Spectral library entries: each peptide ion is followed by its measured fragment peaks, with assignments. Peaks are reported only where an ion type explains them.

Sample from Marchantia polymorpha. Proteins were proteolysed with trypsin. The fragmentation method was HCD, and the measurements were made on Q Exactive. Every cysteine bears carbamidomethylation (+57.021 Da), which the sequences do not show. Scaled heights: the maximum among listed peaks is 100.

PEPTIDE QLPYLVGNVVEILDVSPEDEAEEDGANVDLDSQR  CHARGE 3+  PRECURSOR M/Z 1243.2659
101.072	19	a1
102.056	15	Imm-E
136.076	51	Imm-Y
175.120	43	y1
214.157	25	a2
227.103	17	internal PE
229.119	22	internal VE
242.152	25	b2
243.136	16	internal EI
303.177	16	y2
316.116	15	internal DEA
342.132	24	internal PED
342.204	23	internal VEI
374.208	22	internal LPY
390.211	68	y3
471.177	21	internal PEDE
485.245	13	b4-NH3
505.240	61	y4
542.209	18	internal PEDEA
598.325	17	b5-NH3
615.352	18	b5
618.323	43	y5
714.418	35	b6
733.350	100	y6
832.414	32	y7
946.465	48	y8
967.518	24	b9-NH3
984.553	13	b9
986.415	16	y18-NH3 2+
994.926	40	y18 2+
1017.493	18	y9
1074.522	52	y10
1083.611	14	b10
1189.526	28	y11
1212.647	18	b11
1318.571	14	y12
1447.623	17	y13
Probability correct: 0.99

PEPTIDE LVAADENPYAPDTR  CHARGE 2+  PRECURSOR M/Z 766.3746
102.056	9	Imm-E
136.076	12	Imm-Y
175.120	12	y1
185.166	73	a2
213.160	54	b2
242.151	13	internal VAA
258.111	17	internal AAD
276.168	58	y2
284.124	10	internal APD
284.198	26	b3
488.248	54	y4
559.287	22	y5
722.354	13	y6
819.405	100	y7
933.444	23	y8
1177.509	17	y10
1248.544	21	y11
1319.586	26	y12
Probability correct: 0.99

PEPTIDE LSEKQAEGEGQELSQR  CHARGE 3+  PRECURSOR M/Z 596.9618
101.072	16	Imm-Q
102.056	41	Imm-E
173.129	44	a2
175.119	38	y1
186.088	28	internal GQ
187.072	25	internal EG
200.104	9	internal QA
201.124	51	b2
303.178	17	y2
312.156	10	b3-H2O
371.697	7	y6-H2O 2+
373.186	7	y3-NH3
390.211	100	y3
400.701	7	y7-NH3 2+
457.242	8	internal EKQA
473.233	7	internal SEKQ
503.296	69	y4
614.325	9	y5-H2O
632.338	76	y5
657.355	12	b6
730.349	9	y13 2+
743.374	8	y6-NH3
760.390	14	y6
786.398	19	b7
800.386	10	y7-NH3
817.416	45	y7
829.387	7	y15-H2O 2+
838.397	15	y15 2+
843.411	13	b8
972.452	10	b9
1003.489	16	y9
Probability correct: 0.99

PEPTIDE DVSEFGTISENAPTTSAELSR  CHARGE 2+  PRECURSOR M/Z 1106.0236
120.082	15	Imm-F
175.119	11	y1
187.109	18	a2
215.104	16	b2
217.083	12	internal SE
262.152	17	y2
284.126	11	b3-H2O
300.155	11	internal PTT
364.152	11	internal SEF
375.236	16	y3
413.164	14	b4-H2O
419.229	10	internal FGTI
431.185	8	b4
575.311	13	y5
662.348	19	y6
718.303	25	b7-H2O
831.386	22	b8-H2O
961.499	100	y9
1032.517	25	y10
1146.560	19	y11
1275.603	21	y12
1362.646	57	y13
1475.712	15	y14
1633.780	12	y16
Probability correct: 0.99

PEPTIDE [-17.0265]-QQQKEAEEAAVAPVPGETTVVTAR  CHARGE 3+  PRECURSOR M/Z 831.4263
101.072	9	Imm-Q
141.103	7	internal AP-CO
155.083	7	internal PG
169.098	12	internal AP
169.134	31	internal PV-CO
171.114	10	internal AV
175.120	7	y1
197.129	9	internal PV
242.152	8	internal AAV
268.167	8	internal VAP
284.128	7	internal PGE
347.209	9	y3
368.160	8	b3
458.241	11	y9-H2O 2+
477.715	22	b8 2+
513.231	51	b9 2+
515.783	85	y10 2+
548.752	28	b10 2+
598.290	9	b11 2+
696.332	15	b6
747.432	9	y7
933.500	14	y9
954.411	11	b8
1025.451	13	b9
1030.558	100	y10
1096.488	46	b10
1195.564	10	b11
1226.681	94	y12
1266.593	10	b12
1297.705	12	y13
Probability correct: 0.99

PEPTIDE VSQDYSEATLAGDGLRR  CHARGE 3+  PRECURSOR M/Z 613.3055
101.072	86	Imm-Q
112.088	14	Imm-R-NH3
136.076	64	Imm-Y
159.112	62	a2
173.093	15	internal AT
175.120	44	y1
185.129	14	internal LA
187.108	47	b2
216.099	35	internal SQ
244.094	37	internal QD
251.167	19	y4 2+
328.187	33	y6-H2O 2+
331.126	22	internal SQD
501.325	25	y4
515.297	47	y10 2+
579.815	14	y11 2+
623.331	89	y12 2+
704.862	84	y13 2+
762.378	98	y14 2+
817.895	56	y15-NH3 2+
826.405	64	y15 2+
869.921	100	y16 2+
Probability correct: 0.99